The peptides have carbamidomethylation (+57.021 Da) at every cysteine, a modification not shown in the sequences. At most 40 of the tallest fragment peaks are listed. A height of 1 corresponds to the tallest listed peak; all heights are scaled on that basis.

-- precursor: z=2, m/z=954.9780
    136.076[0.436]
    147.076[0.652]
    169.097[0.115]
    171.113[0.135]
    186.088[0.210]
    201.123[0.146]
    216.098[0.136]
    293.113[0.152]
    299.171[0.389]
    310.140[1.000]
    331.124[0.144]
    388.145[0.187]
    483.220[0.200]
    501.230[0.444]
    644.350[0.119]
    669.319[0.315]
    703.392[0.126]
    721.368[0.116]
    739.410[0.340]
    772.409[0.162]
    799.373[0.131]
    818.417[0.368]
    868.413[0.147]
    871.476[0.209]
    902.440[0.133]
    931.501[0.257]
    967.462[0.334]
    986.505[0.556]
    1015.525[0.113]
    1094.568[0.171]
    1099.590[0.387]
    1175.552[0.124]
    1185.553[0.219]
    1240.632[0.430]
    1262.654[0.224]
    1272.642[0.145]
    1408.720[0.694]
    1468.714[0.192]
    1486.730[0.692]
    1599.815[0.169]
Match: LGQSDPAPLQHQVDIYQ
Assignment confidence: near certain, 99%
Competing matches: none found
Mods: none; Precursor error: +1.9 ppm; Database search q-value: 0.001; Neutral mass: 1907.941 Da; Order taken from the database: L1-G2, S4-D5, P6-A7, P8-Q10, H11-Q12, V13-D14
Matched peaks:
    136.076[0.436] Imm-Y
    147.076[0.652] y1+
    169.097[0.115] PA internal
    171.113[0.135] b2+
    186.088[0.210] GQ internal
    201.123[0.146] none
    216.098[0.136] QS internal
    293.113[0.152] y2-NH3+
    299.171[0.389] b3+
    310.140[1.000] y2+
    331.124[0.144] QSD internal
    388.145[0.187] GQSD internal
    483.220[0.200] b5-H2O+
    501.230[0.444] b5+
    644.350[0.119] PAPLQH internal
    669.319[0.315] b7+
    703.392[0.126] PLQHQV internal
    721.368[0.116] none
    739.410[0.340] none
    772.409[0.162] none
    799.373[0.131] none
    818.417[0.368] none
    868.413[0.147] none
    871.476[0.209] none
    902.440[0.133] y7+
    931.501[0.257] none
    967.462[0.334] none
    986.505[0.556] none
    1015.525[0.113] none
    1094.568[0.171] none
    1099.590[0.387] none
    1175.552[0.124] none
    1185.553[0.219] none
    1240.632[0.430] y10+
    1262.654[0.224] none
    1272.642[0.145] b12+
    1408.720[0.694] y12+
    1468.714[0.192] b14-H2O+
    1486.730[0.692] b14+
    1599.815[0.169] b15+

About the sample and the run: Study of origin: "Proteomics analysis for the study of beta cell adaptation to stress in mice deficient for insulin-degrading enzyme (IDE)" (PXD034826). Sample origin: Mus musculus. Sample conditions: strain: NOD; material: pancreatic islets. The proteins had been digested by trypsin. MS used: timsTOF. Fragment m/z values are singly charged equivalents where a charge could be assigned, and as recorded otherwise.